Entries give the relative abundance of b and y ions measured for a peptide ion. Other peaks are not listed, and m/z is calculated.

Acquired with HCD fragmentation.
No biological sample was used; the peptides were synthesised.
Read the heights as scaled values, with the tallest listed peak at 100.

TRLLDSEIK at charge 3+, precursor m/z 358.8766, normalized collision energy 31
147.113 67 y1
186.124 6 b3(2+)
195.123 2 y3(2+)
238.639 1 y4(2+)
258.156 57 b2
260.197 48 y2
300.179 2 b5(2+)
371.240 100 b3
389.239 5 y3
476.271 35 y4
484.324 14 b4
487.287 6 y8(2+)
591.298 40 y5
599.351 13 b5
686.383 10 b6
704.383 3 y6
815.426 1 b7
817.467 1 y7

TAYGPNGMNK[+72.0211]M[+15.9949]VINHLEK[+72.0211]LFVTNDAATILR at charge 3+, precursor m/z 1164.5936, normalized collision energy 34
173.092 21 b2
175.119 42 y1
288.203 11 y2
336.155 7 b3
393.177 7 b4
401.287 6 y3
502.335 5 y4
644.409 47 y6
759.436 12 y7
873.479 32 y8
974.527 79 y9
1073.595 69 y10
1220.663 100 y11
1333.747 41 y12
1350.723 7 y22(2+)
1533.864 28 y13
1578.813 7 y27(2+)
1662.906 23 y14
1775.990 18 y15
1913.049 6 y16

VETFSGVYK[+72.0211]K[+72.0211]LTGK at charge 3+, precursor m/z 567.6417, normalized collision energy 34
147.113 23 y1
204.134 52 y2
229.118 45 b2
305.182 67 y3
309.695 3 y5(2+)
330.166 14 b3
409.753 13 y6(2+)
418.266 41 y4
491.284 27 y7(2+)
618.382 100 y5
621.288 14 b6
720.356 6 b7
818.498 77 y6
981.562 79 y7
1080.630 5 y8
1083.536 3 b9
1137.651 11 y9
1224.683 16 y10

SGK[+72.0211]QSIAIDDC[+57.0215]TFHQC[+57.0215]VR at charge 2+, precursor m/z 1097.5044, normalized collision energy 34
145.061 7 b2
175.119 32 y1
345.177 100 b3
473.235 19 b4
560.267 12 b5
1222.509 17 y9
1337.536 25 y10

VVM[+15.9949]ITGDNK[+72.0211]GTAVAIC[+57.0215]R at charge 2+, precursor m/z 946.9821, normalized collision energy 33
175.119 20 y1
199.144 33 b2
346.180 100 b3
459.264 5 b4
560.311 7 b5
847.445 17 y8
1046.519 5 b9
1333.653 25 y12

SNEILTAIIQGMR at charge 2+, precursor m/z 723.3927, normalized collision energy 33
175.119 13 y1
202.082 41 b2
306.159 1 y2
331.125 70 b3
363.181 10 y3
444.209 16 b4
491.239 12 y4
557.293 2 b5
558.334 6 y10(2+)
604.324 23 y5
717.408 26 y6
729.378 2 b7
788.445 36 y7
889.492 100 y8
1002.576 100 y9
1115.661 30 y10
1244.703 9 y11

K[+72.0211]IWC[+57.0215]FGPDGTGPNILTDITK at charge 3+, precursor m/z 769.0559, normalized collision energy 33
147.113 20 y1
248.160 48 y2
314.207 46 b2
330.662 1 b4(2+)
361.245 19 y3
459.269 2 y8(2+)
476.271 22 y4
500.287 35 b3
507.795 26 y9(2+)
536.306 4 y10(2+)
577.319 65 y5
586.830 1 y11(2+)
690.403 100 y6
721.380 7 y14(2+)
749.891 4 y15(2+)
751.840 2 b13(2+)
803.487 41 y7
864.407 13 b6
864.924 6 b15(2+)
917.530 32 y8
1014.583 64 y9
1071.604 55 y10
1133.508 4 b9
1172.652 8 y11
1229.674 12 y12
1291.578 3 b11
1344.701 6 y13
1441.753 4 y14
1498.775 2 y15

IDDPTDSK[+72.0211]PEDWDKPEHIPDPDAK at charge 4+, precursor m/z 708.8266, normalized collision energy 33
147.113 9 y1
218.150 48 y2
229.118 22 b2
321.658 4 y6(2+)
333.177 2 y3
344.145 19 b3
430.230 100 y4
441.198 2 b4
446.730 1 y8(2+)
542.246 3 b5
545.257 4 y5
559.777 5 y10(2+)
623.825 4 y11(2+)
630.295 4 y16(3+)
642.309 68 y6
657.273 6 b6
681.338 2 y12(2+)
744.305 6 b7
755.393 6 y7
774.378 4 y13(2+)
801.692 1 b20(3+)
830.387 8 y21(3+)
831.892 6 y14(2+)
857.876 1 b14(2+)
872.385 2 b22(3+)
892.452 5 y8
896.413 3 y15(2+)
944.421 5 b8
944.939 50 y16(2+)
1044.997 5 y17(2+)
1088.513 7 y18(2+)
1118.548 21 y10
1146.027 5 y19(2+)
1196.551 5 y20(2+)
1246.643 5 y11
1250.561 3 b21(2+)
1361.670 2 y12

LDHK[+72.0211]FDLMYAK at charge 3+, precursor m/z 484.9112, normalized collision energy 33
147.113 76 y1
218.150 100 y2
229.118 18 b2
366.177 39 b3
381.213 89 y3
414.698 31 b6(2+)
512.254 85 y4
566.293 52 b4
612.808 7 y9(2+)
625.338 24 y5
670.321 12 y10(2+)
713.362 15 b5
740.365 24 y6
828.389 75 b6
887.433 9 y7
941.473 15 b7
1087.549 7 y8

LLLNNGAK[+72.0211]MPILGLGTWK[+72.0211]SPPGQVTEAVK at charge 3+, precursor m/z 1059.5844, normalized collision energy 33
147.113 9 y1
227.175 9 b2
246.181 3 y2
317.218 5 y3
446.261 4 y4
448.764 2 b8(2+)
454.302 2 b4
464.759 5 y9(2+)
513.285 40 y10(2+)
514.284 3 b9(2+)
547.309 8 y5
562.810 3 b10(2+)
568.345 2 b5
646.377 5 y6
675.894 2 b12(2+)
696.404 2 b7
774.436 4 y7
831.457 8 y8
896.520 8 b8
928.510 24 y9
1025.563 100 y10
1027.560 19 b9
1112.595 65 y11
1237.697 6 b11
1312.711 15 y12
1350.781 3 b12
1498.790 5 y13
1656.859 3 y15

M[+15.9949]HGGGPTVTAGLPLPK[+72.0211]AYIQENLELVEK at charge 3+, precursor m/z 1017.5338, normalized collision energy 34
147.113 67 y1
276.155 28 y2
285.102 20 b2
427.695 19 b9(2+)
488.308 27 y4
491.724 19 b11(2+)
617.350 29 y5
753.335 53 b8
873.470 61 y14(2+)
925.420 21 b10
973.520 38 y8
982.441 87 b11
1095.525 100 b12
1101.579 53 y9
1214.663 50 y10
1305.662 40 b14
1377.726 49 y11
1448.763 48 y12
1745.932 54 y14